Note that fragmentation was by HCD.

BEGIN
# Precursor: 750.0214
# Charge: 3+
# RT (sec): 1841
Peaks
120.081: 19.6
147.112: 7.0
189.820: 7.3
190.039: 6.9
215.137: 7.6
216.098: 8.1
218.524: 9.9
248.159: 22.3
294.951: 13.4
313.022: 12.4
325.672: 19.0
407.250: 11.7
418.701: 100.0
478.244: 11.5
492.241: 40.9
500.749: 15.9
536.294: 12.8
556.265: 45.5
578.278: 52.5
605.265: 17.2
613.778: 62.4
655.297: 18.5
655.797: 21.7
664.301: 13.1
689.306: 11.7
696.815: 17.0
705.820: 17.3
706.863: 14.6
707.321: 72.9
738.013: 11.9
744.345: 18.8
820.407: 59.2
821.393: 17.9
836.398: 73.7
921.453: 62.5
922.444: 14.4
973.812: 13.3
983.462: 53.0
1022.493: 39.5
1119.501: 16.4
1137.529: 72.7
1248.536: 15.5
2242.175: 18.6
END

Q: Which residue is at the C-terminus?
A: Lysine, symbol K.

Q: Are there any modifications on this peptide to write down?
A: No modifications to list.

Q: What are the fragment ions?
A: 147.112 y1 +K, 248.159 y2 +T, 578.278 y5 +SQD, 707.321 y6 +E, 820.407 y7 +L, 921.453 y8 +T, 1022.493 y9 +T, 1137.529 y10 +D, 407.250 b3 +RLH, 536.294 b4 +E, 325.672 b5 2+ +N, 836.398 b7 +AD, 418.701 b7 2+, 983.462 b8 +F, 492.241 b8 2+, 556.265 b9 2+ +Q, 613.778 b10 2+ +D, 664.301 b11 2+ +T, 689.306 y6-H2O, 1119.501 y10-H2O, 1248.536 y11-NH3, 605.265 b10-NH3 2+, 655.297 b11-H2O 2+, 655.797 b11-NH3 2+, 705.820 b12-H2O 2+, 744.345 precursor-NH3 3+, 215.137 internal-TL, 216.098 internal-SQ, 120.081 immonium F

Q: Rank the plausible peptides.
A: RLHENADFQDTTLESQDTK (confident)

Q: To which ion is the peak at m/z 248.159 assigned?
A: m/z 248.159 = y2; the last 2 residues (TK), charge 1+.

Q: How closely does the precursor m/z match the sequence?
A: Using the theoretical m/z of 750.0207, one obtains an error of +0.9 ppm.

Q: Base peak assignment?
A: Assignment for m/z 418.701: b7 2+, i.e. the first 7 residues (RLHENAD), charge 2+.

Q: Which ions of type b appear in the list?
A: b3, b4, b5, b7, b8, b9, b10 and b11.